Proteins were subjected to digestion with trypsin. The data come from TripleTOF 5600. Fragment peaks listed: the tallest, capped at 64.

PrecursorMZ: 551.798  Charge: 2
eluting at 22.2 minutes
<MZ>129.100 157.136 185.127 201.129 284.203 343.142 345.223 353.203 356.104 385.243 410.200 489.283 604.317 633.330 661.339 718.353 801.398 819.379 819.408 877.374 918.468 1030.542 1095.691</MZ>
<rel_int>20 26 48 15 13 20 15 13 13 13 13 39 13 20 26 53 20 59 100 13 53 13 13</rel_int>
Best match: ALVTGGDSGIGR
Est. probability: 0.99
Mods: none | Calculated monoisotopic mass: 1101.5778 Da | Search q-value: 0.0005 | Protein match: Uncharacterized oxidoreductase YghA (yghA, P0AG85) | Residues: 52-63 | Stretches of unproven order: A1-L2, G6-D7, S8-G9, I10-R12
Matched peaks:
345.22 y3
489.28 y5
661.34 y7
718.35 y8
819.41 y9
410.20 y9²⁺
918.47 y10
185.13 b2
385.24 b4
801.40 y9-H2O
157.14 a2